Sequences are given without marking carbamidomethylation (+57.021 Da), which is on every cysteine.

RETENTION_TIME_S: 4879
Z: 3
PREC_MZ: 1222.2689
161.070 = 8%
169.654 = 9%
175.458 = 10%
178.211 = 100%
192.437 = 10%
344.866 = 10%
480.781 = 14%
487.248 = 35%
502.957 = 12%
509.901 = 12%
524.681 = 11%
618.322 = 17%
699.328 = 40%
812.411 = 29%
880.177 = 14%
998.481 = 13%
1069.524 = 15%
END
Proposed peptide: AGQYVVPNAESGAEALAAVNMPENLVAWLPDPDGAK (uncertain, 60%)
Observed mass: 3663.785 Da
Peak assignments: 487.248 = y5, 618.322 = b6, 699.328 = y7, 812.411 = y8, 998.481 = y9, 1069.524 = y10

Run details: Digestion protease: trypsin. The spectra come from Orbitrap Fusion Lumos, and fragmentation was by HCD.